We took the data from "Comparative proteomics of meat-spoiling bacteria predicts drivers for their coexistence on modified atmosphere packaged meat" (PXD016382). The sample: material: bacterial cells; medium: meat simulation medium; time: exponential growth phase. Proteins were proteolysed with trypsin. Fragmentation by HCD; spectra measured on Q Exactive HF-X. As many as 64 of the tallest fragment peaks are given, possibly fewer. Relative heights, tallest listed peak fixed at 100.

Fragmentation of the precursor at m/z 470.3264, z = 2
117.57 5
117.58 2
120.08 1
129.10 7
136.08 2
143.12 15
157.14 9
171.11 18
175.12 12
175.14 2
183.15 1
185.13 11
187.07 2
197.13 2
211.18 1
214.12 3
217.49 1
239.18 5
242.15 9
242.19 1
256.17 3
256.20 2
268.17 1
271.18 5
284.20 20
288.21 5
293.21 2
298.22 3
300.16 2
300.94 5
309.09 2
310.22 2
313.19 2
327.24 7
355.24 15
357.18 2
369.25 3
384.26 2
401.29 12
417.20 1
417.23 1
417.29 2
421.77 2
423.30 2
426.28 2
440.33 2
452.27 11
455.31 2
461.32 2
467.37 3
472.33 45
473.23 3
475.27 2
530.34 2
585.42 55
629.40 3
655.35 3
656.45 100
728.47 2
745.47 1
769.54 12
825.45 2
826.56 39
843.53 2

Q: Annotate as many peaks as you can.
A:
a2: 143.12
internal-IA-CO: 157.14
b2: 171.11
y1: 175.12
internal-IA: 185.13
internal-GIA: 242.15
internal-AIA: 256.17
a3: 256.20
y2-NH3: 271.18
b3: 284.20
y2: 288.21
y5²⁺: 293.21
internal-IAI: 298.22
a4: 327.24
b4: 355.24
internal-IAIA: 369.25
y3-NH3: 384.26
y3: 401.29
y4-NH3: 455.31
precursor-H2O²⁺: 461.32
y4: 472.33
y5: 585.42
y6: 656.45
y7: 769.54
y8: 826.56

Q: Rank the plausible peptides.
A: LGIAIALIR - 99%

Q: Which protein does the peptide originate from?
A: ATP-binding cassette domain-containing protein (KII88_05010, A0AB35FYW3, Leuconostoc gelidum), residues 140 to 148 (other genes whose proteins hold it: 1).

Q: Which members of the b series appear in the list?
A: b2, b3 and b4.